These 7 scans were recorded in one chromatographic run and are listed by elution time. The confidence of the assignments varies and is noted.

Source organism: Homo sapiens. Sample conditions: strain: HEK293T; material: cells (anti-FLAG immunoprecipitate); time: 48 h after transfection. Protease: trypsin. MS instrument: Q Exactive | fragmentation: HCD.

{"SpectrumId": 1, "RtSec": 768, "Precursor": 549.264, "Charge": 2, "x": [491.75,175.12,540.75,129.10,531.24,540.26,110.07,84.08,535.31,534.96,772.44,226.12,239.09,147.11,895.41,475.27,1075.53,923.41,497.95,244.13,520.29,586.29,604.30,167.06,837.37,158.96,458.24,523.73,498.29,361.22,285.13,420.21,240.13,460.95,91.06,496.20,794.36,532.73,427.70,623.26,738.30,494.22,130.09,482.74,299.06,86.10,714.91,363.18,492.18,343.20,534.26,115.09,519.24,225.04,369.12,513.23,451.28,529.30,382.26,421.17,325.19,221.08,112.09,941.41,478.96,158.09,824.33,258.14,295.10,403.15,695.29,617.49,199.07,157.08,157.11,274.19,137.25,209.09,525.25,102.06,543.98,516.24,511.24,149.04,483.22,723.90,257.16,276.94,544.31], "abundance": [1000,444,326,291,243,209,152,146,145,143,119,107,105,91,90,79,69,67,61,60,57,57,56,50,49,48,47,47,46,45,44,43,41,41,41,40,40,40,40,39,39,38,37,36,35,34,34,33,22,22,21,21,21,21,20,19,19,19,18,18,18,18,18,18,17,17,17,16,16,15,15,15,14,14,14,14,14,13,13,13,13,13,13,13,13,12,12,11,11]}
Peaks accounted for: 491.75 y8 2+; 175.12 y1; 540.75 p-NH3 2+; 540.26 p-H2O 2+; 84.08 immonium K-NH3; 226.12 b2-H2O; 895.41 a8; 475.27 y4; 923.41 b8; 244.13 b2; 586.29 y5-H2O; 604.30 y5; 837.37 y7-NH3; 458.24 y4-NH3; 361.22 y3; 427.70 y7 2+; 623.26 b5; 738.30 y6-NH3; 494.22 b4; 482.74 y8-H2O 2+; 325.19 b3-H2O; 112.09 immonium R-NH3; 158.09 y1-NH3; 157.11 y1-H2O; 274.19 y2; 102.06 immonium E; 257.16 y2-NH3
Peptide candidates:
1) DKVEENSVR, carrying a sodium ion in place of a proton (+21.982 Da) at an undetermined site (probable)
Precursor neutral mass: 1096.513 Da

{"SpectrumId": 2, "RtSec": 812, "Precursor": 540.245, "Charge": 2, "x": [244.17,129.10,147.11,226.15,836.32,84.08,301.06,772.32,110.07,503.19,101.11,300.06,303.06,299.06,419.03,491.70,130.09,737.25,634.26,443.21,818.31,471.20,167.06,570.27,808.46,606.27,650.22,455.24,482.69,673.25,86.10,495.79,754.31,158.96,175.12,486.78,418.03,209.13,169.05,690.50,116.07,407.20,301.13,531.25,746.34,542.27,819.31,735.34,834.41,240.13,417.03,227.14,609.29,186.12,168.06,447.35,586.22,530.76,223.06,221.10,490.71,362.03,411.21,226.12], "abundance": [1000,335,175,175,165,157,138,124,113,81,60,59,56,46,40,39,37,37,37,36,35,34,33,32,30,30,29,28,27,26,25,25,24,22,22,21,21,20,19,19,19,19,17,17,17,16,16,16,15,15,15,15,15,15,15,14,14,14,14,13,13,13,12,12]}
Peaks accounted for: 244.17 y2; 129.10 y1-H2O; 147.11 y1; 226.15 y2-H2O; 836.32 b7; 84.08 immonium K-NH3; 772.32 b7-CH4SO; 110.07 immonium H; 503.19 internal HYSD; 101.11 immonium K; 130.09 y1-NH3; 634.26 b5; 443.21 a4; 818.31 b7-H2O; 471.20 b4; 570.27 b5-CH4SO; 606.27 a5; 407.20 b4-CH4SO; 301.13 internal HY; 746.34 y6; 227.14 y2-NH3; 609.29 y5; 490.71 y8 2+
Peptide candidates:
1) VSM[Oxidation]HYSDPK (secure)
Modifications: oxidation on M3
Calculated mass: 1078.4753 Da
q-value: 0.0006
Precursor neutral mass: 1078.475 Da

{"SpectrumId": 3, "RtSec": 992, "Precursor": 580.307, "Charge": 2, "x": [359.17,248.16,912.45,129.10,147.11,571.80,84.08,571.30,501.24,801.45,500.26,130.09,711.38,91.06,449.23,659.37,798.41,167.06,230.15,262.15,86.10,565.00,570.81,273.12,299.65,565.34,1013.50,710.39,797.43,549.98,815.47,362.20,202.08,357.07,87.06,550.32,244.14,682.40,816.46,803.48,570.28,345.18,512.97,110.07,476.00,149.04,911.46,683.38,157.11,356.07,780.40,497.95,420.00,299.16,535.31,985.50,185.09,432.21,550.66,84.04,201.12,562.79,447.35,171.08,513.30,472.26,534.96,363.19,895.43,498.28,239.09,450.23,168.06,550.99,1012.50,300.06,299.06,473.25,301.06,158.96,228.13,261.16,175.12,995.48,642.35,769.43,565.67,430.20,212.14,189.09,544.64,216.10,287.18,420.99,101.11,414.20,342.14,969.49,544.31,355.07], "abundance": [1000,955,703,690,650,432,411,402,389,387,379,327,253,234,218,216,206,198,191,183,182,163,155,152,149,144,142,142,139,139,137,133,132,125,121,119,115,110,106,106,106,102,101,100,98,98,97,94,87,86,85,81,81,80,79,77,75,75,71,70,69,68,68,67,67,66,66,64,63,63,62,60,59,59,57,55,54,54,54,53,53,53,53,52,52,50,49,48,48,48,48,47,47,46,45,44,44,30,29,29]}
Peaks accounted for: 359.17 b3; 248.16 y2; 912.45 b9; 129.10 y1-H2O; 147.11 y1; 571.80 p-NH3 2+; 84.08 immonium K-NH3; 571.30 p-H2O 2+; 501.24 b5; 801.45 y8; 130.09 y1-NH3; 711.38 b7; 449.23 y4; 659.37 y6; 798.41 b8; 230.15 y2-H2O; 86.10 immonium L/I; 299.65 b6 2+; 1013.50 b10; 362.20 y3; 202.08 internal SN; 87.06 immonium N; 244.14 b2; 345.18 y3-NH3; 683.38 a7; 780.40 b8-H2O; 985.50 a10; 432.21 y4-NH3; 201.12 internal LS; 895.43 b9-NH3; 450.23 y9-NH3 2+; 473.25 a5; 995.48 b10-H2O; 642.35 y6-NH3; 430.20 b4; 216.10 internal NT; 101.11 immonium K; 342.14 b3-NH3; 544.31 y5-H2O
Peptide candidates:
1) RSN[Deamidated]AAPLSNTK (secure)
Modifications: deamidation on N3
Calculated mass: 1158.5993 Da
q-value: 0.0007
Precursor neutral mass: 1158.599 Da

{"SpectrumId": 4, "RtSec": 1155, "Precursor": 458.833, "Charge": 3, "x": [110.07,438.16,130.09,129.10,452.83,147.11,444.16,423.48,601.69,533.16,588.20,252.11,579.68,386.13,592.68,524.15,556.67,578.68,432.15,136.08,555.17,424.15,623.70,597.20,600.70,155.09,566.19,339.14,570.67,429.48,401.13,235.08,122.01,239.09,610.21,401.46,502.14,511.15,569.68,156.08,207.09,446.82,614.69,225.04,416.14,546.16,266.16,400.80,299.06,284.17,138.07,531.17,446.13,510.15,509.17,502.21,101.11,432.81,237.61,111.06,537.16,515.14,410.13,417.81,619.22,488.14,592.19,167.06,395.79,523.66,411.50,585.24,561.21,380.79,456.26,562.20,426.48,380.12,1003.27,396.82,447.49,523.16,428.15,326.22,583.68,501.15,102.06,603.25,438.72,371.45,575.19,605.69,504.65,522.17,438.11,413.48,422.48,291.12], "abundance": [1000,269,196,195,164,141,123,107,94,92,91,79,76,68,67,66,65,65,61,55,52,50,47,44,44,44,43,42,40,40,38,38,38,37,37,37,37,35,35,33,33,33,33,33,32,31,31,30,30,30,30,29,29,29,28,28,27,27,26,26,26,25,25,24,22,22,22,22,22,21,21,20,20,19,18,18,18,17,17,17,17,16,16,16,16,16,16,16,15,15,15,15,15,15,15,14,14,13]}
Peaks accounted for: 110.07 immonium H; 130.09 y1-NH3; 129.10 y1-H2O; 452.83 p-H2O 3+; 147.11 y1; 252.11 b2; 136.08 immonium Y; 339.14 b3; 235.08 b2-NH3; 610.21 y10-H2O 2+; 614.69 b10 2+; 546.16 b9 2+; 266.16 y2-H2O; 284.17 y2; 502.21 b4; 101.11 immonium K; 537.16 b9-H2O 2+; 619.22 y10 2+; 585.24 b5-H2O; 456.26 y4; 562.20 y9 2+; 428.15 y7-H2O 2+; 501.15 internal SYTC[Methylthio]; 603.25 b5; 605.69 b10-H2O 2+
Peptide candidates:
1) HNSYTC[Methylthio]EATHK with a calcium ion in place of two protons (+37.947 Da); the site is not settled (probable)
Precursor neutral mass: 1373.477 Da

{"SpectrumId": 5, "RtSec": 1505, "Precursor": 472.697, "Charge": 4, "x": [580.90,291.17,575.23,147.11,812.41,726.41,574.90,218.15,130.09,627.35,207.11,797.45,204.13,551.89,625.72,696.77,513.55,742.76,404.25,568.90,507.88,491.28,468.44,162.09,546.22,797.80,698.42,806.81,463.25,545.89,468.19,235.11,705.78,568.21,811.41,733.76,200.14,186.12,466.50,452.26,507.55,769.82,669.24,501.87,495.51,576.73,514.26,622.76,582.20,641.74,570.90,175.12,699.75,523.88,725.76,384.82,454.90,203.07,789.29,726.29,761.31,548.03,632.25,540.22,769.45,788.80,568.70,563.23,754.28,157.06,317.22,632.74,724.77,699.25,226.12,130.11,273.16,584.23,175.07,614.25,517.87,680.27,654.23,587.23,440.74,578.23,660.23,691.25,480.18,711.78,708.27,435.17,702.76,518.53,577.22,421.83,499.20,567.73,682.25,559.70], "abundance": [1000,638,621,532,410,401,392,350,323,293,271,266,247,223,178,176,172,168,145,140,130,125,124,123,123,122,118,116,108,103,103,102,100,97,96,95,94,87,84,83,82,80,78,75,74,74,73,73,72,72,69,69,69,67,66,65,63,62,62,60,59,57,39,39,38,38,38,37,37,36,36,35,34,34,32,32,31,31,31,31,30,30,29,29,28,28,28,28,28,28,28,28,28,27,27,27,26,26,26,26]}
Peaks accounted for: 580.90 y15 3+; 291.17 y3; 147.11 y1; 130.09 y1-NH3; 207.11 a2; 204.13 y2; 551.89 y14 3+; 696.77 y12-H2O 2+; 513.55 y13 3+; 742.76 b12 2+; 404.25 y4; 491.28 y5; 468.44 p-NH3 4+; 468.19 p-H2O 4+; 235.11 b2; 705.78 y12 2+; 733.76 b12-H2O 2+; 186.12 y2-H2O; 466.50 b11 3+; 769.82 y13 2+; 495.51 b12 3+; 576.73 y10 2+; 622.76 b10 2+; 384.82 y10 3+; 203.07 internal SD; 761.31 y13-NH3 2+; 632.25 y11-H2O 2+; 632.74 y11-NH3 2+; 699.25 b11 2+; 273.16 y3-H2O; 175.07 internal SD-CO; 614.25 b10-NH3 2+; 435.17 y8-NH3 2+; 499.20 y9-H2O 2+; 567.73 y10-H2O 2+
Peptide candidates:
1) FSDKEEHEQNDSISGK + a calcium ion in place of two protons (+37.947 Da) (site open) (probable)
Precursor neutral mass: 1886.759 Da

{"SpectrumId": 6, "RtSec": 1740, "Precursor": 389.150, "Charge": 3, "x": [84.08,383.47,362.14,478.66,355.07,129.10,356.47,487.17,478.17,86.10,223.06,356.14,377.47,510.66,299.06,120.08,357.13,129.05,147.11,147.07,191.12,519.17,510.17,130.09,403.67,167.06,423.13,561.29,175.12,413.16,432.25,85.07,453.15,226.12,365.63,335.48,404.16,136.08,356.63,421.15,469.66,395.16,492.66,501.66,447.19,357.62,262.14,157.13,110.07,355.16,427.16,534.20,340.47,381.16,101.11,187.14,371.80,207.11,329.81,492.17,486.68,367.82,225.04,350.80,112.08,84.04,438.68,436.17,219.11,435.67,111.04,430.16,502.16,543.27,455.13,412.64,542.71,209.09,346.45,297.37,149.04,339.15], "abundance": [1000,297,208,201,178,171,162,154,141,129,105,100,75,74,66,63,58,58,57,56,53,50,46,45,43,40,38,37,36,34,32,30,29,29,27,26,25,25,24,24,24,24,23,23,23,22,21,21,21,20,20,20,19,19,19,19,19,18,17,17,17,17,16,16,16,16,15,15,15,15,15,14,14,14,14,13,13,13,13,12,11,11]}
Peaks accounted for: nothing assigned
Peptide candidates: unknown
Precursor neutral mass: 1164.428 Da

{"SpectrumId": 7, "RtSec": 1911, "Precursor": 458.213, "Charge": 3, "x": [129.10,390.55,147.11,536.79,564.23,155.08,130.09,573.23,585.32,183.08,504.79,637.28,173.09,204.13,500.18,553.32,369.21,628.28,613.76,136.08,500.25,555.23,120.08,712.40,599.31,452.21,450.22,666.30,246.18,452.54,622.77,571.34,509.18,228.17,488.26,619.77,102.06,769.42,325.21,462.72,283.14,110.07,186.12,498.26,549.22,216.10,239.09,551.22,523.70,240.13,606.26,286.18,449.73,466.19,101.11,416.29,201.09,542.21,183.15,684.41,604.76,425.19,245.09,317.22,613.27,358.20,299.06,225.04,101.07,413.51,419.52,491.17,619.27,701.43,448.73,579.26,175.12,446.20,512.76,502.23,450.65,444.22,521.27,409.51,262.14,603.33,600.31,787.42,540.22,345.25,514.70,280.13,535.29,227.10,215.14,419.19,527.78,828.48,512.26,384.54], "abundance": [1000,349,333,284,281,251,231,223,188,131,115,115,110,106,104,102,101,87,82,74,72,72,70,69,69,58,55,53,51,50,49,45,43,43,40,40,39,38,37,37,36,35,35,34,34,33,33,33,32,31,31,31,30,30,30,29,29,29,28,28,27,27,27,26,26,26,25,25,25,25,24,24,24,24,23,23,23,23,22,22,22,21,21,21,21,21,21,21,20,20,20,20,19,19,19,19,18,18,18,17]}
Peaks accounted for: 129.10 y1-H2O; 147.11 y1; 564.23 y10-H2O 2+; 130.09 y1-NH3; 573.23 y10 2+; 637.28 y11 2+; 173.09 y3-H2O 2+; 628.28 y11-H2O 2+; 613.76 b11 2+; 452.21 p-H2O 3+; 450.22 y4; 666.30 y6; 452.54 p-NH3 3+; 228.17 b2; 102.06 immonium E; 523.70 y9 2+; 101.11 immonium K; 604.76 b11-H2O 2+; 425.19 y11 3+; 579.26 y5; 262.14 y2; 514.70 y9-H2O 2+
Peptide candidates:
1) VKVDNISESTDK, carrying a calcium ion in place of two protons (+37.947 Da) at an undetermined site (probable)
Precursor neutral mass: 1371.617 Da